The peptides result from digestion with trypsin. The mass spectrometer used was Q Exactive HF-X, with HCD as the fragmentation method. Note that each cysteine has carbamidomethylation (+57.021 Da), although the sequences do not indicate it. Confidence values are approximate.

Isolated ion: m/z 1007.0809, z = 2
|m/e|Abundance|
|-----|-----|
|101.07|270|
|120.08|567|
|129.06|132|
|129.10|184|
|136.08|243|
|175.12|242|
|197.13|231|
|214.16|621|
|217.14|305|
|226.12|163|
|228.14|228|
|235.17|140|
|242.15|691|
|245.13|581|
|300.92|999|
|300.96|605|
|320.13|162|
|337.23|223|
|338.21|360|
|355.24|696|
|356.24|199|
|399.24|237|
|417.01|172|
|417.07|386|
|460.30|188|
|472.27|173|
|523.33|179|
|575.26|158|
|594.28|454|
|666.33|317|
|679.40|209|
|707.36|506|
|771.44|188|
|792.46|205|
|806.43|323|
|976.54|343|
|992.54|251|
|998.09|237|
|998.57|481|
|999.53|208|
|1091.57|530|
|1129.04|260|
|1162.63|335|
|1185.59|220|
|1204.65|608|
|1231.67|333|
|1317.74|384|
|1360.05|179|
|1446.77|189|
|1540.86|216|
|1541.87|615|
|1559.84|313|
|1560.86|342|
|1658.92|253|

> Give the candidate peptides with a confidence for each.
QILVNQILDAVVLGSESSK
Posterior probability: 99%

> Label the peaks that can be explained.
101.07: a1, 129.10: y1-H2O, 214.16: a2, 242.15: b2, 337.23: b3-H2O, 338.21: b3-NH3, 355.24: b3, 594.28: y6, 707.36: y7, 806.43: y8, 976.54: y10, 998.57: precursor-NH3²⁺, 1091.57: y11, 1204.65: y12, 1317.74: y13, 1559.84: y15, 1658.92: y16

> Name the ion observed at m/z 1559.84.
You are looking at y15 at m/z 1559.84, which corresponds to the last 15 residues (NQILDAVVLGSESSK), charge 1+.

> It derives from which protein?
DNA polymerase III subunit alpha (dnaE, A0AAW9JV80, Carnobacterium maltaromaticum), residues 1019 to 1037.